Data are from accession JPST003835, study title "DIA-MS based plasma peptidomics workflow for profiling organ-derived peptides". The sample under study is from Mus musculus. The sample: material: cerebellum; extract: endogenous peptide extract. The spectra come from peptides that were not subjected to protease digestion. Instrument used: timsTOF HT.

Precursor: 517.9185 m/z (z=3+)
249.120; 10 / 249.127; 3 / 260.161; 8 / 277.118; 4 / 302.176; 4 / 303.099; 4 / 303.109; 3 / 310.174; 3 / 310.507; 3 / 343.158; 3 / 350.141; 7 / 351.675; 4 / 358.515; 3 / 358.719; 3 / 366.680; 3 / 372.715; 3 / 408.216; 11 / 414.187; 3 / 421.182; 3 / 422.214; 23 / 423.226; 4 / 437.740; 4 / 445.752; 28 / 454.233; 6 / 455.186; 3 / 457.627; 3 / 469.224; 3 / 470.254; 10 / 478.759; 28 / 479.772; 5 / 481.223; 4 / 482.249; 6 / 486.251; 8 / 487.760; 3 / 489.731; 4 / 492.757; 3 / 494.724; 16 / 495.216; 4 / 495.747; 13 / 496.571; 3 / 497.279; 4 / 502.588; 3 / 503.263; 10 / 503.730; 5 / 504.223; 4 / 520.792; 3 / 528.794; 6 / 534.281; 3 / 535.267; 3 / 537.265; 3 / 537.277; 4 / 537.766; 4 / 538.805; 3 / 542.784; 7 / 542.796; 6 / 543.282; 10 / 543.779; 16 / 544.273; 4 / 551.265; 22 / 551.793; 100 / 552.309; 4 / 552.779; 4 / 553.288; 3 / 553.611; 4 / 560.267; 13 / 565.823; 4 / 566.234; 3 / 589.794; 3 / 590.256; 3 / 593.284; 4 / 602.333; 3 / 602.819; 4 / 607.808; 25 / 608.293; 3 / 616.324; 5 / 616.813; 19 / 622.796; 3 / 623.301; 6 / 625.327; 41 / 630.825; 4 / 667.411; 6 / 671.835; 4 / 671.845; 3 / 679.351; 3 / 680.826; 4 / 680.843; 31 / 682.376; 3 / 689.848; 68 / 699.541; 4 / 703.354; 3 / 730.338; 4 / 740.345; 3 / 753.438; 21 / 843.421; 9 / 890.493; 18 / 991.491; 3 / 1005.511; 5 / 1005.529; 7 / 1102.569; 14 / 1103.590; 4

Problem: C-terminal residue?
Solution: Residue: glutamine (Q).

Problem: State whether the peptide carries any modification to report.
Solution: Yes, it carries acetylation on the N-terminus.

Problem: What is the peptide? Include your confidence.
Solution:
#1 [+42.0106]-MEFPDHSRHLLQ, high, 99%

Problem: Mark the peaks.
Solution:
  260.161 y2
  753.438 y6
  890.493 y7
  445.752 y7++
  1005.529 y8
  503.263 y8++
  1102.569 y9
  551.793 y9++
  625.327 y10++
  689.848 y11++
  303.099 b2
  590.256 b9++
  542.784 y9-H2O++
  543.282 y9-NH3++
  616.324 y10-H2O++
  616.813 y10-NH3++
  680.843 y11-H2O++
  277.118 internal EF
  593.284 internal PDHSR
  730.338 internal PDHSRH